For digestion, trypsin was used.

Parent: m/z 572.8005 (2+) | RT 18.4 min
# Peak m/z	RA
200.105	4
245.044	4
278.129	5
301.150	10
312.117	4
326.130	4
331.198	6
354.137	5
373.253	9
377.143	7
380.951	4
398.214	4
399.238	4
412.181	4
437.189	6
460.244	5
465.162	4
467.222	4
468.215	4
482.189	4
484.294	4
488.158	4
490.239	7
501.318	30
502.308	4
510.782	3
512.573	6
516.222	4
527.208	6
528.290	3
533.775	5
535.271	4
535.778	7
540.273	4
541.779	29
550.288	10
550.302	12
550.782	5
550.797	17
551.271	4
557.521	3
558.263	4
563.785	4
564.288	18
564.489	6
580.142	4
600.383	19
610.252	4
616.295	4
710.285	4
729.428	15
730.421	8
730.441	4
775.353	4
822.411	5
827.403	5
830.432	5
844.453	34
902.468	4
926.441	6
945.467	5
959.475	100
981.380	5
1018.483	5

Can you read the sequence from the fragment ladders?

The precursor sits at m/z 572.8005 with charge 2+, so the neutral mass is 1143.586 Da.

y ions: C-terminus first, starting mass water plus a proton (19.018):
y 373.253: +354.235 = a gap of unknown composition
y 501.318: +128.065 = Q
y 600.383: +99.065 = V
y 729.428: +129.045 = E
y 844.453: +115.025 = D
y 959.475: +115.022 = D
What is left from the last y ion to MH+: 185.12 = K with the terminal +57.02

Sequence with mass gaps: [Carbamidomethyl]-KDDEVQ<gap 354.235>.

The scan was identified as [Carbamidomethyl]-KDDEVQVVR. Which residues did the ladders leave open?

- VVR: calculated 354.238, observed 354.235
The peptide's calculated mass is 1143.588 Da.

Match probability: 85%
Peak labels: y3 (373.25) | y4 (501.32) | y5 (600.38) | y6 (729.43) | y7 (844.45) | y8 (959.48) | b2 (301.15) | y4-NH3 (484.29) | b4-H2O (527.21) | p-NH3^2 (564.29)